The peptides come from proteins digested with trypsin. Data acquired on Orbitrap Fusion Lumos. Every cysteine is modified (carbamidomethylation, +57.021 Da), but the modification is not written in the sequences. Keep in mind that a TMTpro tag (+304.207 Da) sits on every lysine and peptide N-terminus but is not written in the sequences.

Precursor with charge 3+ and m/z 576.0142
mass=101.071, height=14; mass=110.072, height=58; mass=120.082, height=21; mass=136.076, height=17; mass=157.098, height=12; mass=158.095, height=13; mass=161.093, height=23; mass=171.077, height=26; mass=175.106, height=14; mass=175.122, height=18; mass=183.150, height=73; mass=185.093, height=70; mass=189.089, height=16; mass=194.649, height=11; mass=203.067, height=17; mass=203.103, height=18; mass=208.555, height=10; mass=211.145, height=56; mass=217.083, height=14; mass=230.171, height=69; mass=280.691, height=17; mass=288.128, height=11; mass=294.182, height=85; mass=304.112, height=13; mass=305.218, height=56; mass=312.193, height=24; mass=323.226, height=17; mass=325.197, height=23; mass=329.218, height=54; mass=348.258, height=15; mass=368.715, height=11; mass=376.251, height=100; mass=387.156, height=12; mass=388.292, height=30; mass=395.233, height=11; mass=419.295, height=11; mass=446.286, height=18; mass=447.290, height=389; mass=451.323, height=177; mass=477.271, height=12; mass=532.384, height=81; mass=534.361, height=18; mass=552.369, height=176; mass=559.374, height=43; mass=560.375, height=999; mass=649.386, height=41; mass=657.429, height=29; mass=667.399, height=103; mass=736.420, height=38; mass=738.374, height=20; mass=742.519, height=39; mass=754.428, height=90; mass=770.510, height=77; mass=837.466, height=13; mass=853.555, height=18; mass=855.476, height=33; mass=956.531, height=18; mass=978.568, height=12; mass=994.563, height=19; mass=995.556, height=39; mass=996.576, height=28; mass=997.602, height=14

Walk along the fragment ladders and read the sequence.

Precursor (3+) at m/z 576.0142: neutral mass 1725.021 Da.

y ladder, starting at 19.018 for water plus a proton, read from the C-terminus:
y1 451.323: +432.305 = K(+304.21)
y2 552.369: +101.046 = T
y3 667.399: +115.030 = D
y4 754.428: +87.029 = S
y5 855.476: +101.048 = T
y6 956.531: +101.055 = T
How far from the last y ion to MH+? 769.50 = residues not identified by this step

b fragments, read from the N-terminus, starting with one proton (1.007):
b1 376.251: +375.244 = A with the terminal +304.21
b2 447.290: +71.039 = A
b3 560.375: +113.085 = L/I
b4 657.429: +97.054 = P
b5 770.510: +113.081 = L/I

The peptide in the match is AALPLTTSDTK, at 1725.017 Da by calculation. The steps do not tell L from I, so the letters chosen there are not shown by the ladders.

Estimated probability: 99%
Assigned peaks:
ion	m/z
b3	560.375
b2	447.290
y1	451.323
y2	552.369
y3	667.399
b1	376.251
y4	754.428
PLT-H2O internal	294.182
a3	532.384
b5	770.510
LP-CO internal	183.150
TT-H2O internal	185.093
cleaved tag	305.218
LP internal	211.145
y3-H2O	649.386
a5	742.519
y4-H2O	736.420
y5	855.476
b4	657.429
TS-H2O internal	171.077
PLT internal	312.193
y3-H2O(2+)	325.197
TS-CO internal	161.093
TT internal	203.103
y6	956.531
b6-H2O	853.555
y2-H2O	534.361
SD internal	203.067
TS internal	189.089
a1	348.258
DT internal	217.083
TT-CO internal	175.106
y5-H2O	837.466
TSD internal	304.112
a2	419.295
y4-H2O(2+)	368.715